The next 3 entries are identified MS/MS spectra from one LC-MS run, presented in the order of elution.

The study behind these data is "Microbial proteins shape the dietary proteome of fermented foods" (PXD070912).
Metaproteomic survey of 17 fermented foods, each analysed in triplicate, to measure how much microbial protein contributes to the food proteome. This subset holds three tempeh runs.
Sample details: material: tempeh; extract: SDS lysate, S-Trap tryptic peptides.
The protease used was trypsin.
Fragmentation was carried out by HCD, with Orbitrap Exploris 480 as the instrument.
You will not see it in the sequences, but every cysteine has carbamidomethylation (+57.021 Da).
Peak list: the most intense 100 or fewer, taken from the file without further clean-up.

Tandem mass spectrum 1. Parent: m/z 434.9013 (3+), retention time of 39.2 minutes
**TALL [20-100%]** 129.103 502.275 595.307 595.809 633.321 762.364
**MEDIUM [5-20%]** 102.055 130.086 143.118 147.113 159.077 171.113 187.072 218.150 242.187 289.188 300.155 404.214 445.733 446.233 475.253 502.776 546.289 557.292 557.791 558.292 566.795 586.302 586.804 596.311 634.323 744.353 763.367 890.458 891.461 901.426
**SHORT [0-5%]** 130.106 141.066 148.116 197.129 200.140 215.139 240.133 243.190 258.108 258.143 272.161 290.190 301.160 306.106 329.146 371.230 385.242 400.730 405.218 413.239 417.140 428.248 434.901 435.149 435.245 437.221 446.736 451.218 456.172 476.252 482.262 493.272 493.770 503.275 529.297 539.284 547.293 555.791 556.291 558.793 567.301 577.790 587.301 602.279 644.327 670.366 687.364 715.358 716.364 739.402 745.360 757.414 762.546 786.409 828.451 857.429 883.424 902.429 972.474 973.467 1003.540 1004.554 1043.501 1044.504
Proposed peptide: LGELKESAADAAK (confidence 0.99)
Neutral mass: 1301.682 Da
Peaks accounted for: 147.11 y1; 218.15 y2; 289.19 y3; 404.21 y4; 475.25 y5; 546.29 y6; 633.32 y7; 762.36 y8; 890.46 y9; 445.73 y9++; 1003.54 y10; 502.28 y10++; 566.80 y11++; 595.31 y12++; 171.11 b2; 300.16 b3; 413.24 b4; 757.41 b7; 828.45 b8; 129.10 y1-H2O; 130.09 y1-NH3; 200.14 y2-H2O; 744.35 y8-H2O; 437.22 y9-NH3++; 493.27 y10-H2O++; 557.79 y11-H2O++; 586.30 y12-H2O++; 739.40 b7-H2O; 143.12 a2; 272.16 a3; 385.24 a4; 434.90 prec+++; 141.07 internal SA-H2O; 159.08 internal SA; 187.07 internal GE; 240.13 internal KE-H2O; 242.19 internal LK; 258.11 internal AAD; 258.14 internal KE; 329.15 internal AADA; 371.23 internal ELK; 428.25 internal GELK; 102.06 E immonium; 130.11 y1-H2O iso1; 148.12 y1 iso1; 243.19 internal LK iso1; 290.19 y3 iso1; 301.16 b3 iso1; 405.22 y4 iso1; 446.23 y9++ iso1; 446.74 y9++ iso2; 476.25 y5 iso1; 493.77 y10-H2O++ iso1; 502.78 y10++ iso1; 503.28 y10++ iso2; 547.29 y6 iso1; 558.29 y11-H2O++ iso1; 558.79 y11-H2O++ iso2; 567.30 y11++ iso1; 586.80 y12-H2O++ iso1; 587.30 y12-H2O++ iso2; 595.81 y12++ iso1; 596.31 y12++ iso2; 634.32 y7 iso1; 745.36 y8-H2O iso1; 763.37 y8 iso1; 891.46 y9 iso1

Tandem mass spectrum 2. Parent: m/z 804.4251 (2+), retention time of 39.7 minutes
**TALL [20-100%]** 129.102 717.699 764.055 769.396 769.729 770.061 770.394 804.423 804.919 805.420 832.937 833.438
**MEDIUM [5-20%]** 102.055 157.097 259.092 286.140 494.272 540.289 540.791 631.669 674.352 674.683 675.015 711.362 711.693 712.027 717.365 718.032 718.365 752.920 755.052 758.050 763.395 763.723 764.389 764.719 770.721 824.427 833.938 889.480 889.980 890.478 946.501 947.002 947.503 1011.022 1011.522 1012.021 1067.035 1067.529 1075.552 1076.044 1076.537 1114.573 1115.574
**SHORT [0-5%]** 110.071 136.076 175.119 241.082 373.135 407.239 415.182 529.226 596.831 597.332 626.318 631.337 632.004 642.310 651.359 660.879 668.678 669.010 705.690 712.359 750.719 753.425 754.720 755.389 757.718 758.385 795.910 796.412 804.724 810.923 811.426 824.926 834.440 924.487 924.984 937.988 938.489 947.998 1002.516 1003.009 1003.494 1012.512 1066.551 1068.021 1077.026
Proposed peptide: KEVHPVEVTEEGVR (confidence 0.90)
Neutral mass: 1606.836 Da
Peaks accounted for: 175.12 y1; 1114.57 y10; 626.32 y11++; 494.27 b4; 717.37 b13++; 1002.52 b9-NH3; 795.91 prec-NH3++; 804.42 prec++; 102.06 E immonium; 110.07 H immonium; 796.41 prec-NH3++ iso1; 804.92 prec++ iso1; 805.42 prec++ iso2; 1115.57 y10 iso1

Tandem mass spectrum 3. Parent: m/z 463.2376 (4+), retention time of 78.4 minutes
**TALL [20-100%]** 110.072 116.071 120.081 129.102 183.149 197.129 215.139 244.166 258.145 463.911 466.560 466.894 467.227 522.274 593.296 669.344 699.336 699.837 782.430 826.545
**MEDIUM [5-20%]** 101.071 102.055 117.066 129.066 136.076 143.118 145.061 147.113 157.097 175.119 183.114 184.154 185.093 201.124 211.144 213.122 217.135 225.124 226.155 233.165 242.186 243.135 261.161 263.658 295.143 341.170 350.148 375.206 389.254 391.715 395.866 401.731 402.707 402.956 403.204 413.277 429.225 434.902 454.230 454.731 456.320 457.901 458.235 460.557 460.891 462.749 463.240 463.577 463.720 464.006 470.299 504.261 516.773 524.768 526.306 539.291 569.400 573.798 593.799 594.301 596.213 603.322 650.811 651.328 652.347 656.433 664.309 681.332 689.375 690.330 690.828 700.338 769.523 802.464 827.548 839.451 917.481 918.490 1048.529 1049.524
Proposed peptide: ELPIPDHMDIYHLTR (confidence 0.99)
Neutral mass: 1848.921 Da
Peaks accounted for: 175.12 y1; 389.25 y3; 526.31 y4; 263.66 y4++; 689.38 y5; 802.46 y6; 401.73 y6++; 917.48 y7; 1048.53 y8; 524.77 y8++; 593.30 y9++; 395.87 y9+++; 650.81 y10++; 699.34 y11++; 466.56 y11+++; 504.26 y12+++; 402.71 y13++++; 243.14 b2; 690.33 y11-H2O++; 225.12 b2-H2O; 102.06 a1; 215.14 a2; 463.24 prec++++; 350.15 internal PDH; 596.21 internal PDHMD; 110.07 H immonium; 136.08 Y immonium; 402.96 y13++++ iso1; 403.20 y13++++ iso2; 466.89 y11+++ iso1; 467.23 y11+++ iso2; 593.80 y9++ iso1; 594.30 y9++ iso2; 690.83 y11-H2O++ iso1; 699.84 y11++ iso1; 700.34 y11++ iso2; 918.49 y7 iso1; 1049.52 y8 iso1